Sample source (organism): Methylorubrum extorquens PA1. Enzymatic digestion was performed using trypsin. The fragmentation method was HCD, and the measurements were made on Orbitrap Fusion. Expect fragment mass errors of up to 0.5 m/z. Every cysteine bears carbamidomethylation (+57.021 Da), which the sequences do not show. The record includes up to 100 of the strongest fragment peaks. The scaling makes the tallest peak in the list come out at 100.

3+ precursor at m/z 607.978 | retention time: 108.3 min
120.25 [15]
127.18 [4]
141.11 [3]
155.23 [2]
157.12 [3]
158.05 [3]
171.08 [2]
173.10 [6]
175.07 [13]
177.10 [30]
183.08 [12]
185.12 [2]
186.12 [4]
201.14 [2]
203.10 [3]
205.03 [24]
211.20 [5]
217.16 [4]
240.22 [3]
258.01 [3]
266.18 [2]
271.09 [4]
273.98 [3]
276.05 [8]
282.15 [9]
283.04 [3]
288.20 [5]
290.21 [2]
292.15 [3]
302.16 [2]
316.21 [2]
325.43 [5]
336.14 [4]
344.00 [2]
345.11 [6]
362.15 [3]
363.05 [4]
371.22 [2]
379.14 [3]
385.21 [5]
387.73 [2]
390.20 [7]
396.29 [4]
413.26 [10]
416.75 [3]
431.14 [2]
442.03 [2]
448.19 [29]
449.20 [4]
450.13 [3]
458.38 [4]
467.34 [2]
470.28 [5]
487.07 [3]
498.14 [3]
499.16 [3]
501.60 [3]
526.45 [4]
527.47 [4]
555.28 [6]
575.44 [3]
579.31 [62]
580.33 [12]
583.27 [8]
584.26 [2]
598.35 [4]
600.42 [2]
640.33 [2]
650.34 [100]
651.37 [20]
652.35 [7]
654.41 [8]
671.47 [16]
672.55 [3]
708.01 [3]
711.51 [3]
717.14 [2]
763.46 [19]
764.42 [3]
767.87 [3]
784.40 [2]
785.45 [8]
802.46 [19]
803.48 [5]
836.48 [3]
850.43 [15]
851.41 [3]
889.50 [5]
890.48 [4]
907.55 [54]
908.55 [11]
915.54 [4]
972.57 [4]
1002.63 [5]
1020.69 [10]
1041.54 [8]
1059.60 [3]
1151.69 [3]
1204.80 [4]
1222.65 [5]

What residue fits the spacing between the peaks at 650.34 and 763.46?
Between the peaks lies a gap of 113.12, matching leucine or isoleucine (L/I), for which the residue mass is 113.08.

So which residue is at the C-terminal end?
Arginine (R).

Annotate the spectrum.
y1	175.07
y2	288.20
y3	448.19
y4	579.31
y5	650.34
y6	763.46
y7	850.43
y8	907.55
y9	1020.69
y10	1151.69
y11	1222.65
b2	205.03
b3	276.05
b4	390.20
b6	600.42
b7	671.47
b8	802.46
b9	915.54
b10	972.57
b11	1059.60
b8-NH3	785.45
a2	177.10
imm F	120.25
y3 isotope	449.20
y4 isotope	580.33
y5 isotope	651.37
b7 isotope	672.55
y6 isotope	764.42
b8 isotope	803.48
y7 isotope	851.41
y8 isotope	908.55

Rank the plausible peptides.
GFANPIAMIGSLAMCLR (confident, 99%)

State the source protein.
3-isopropylmalate dehydrogenase (leuB, A0AAX3WA53), residues 298 to 314.

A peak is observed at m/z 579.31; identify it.
Peak m/z 579.31 -> y4: the last 4 residues (MCLR), charge 1+.

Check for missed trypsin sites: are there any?
None present.

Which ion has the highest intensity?
m/z 650.34 is assigned as y5, that is, the last 5 residues (AMCLR), charge 1+.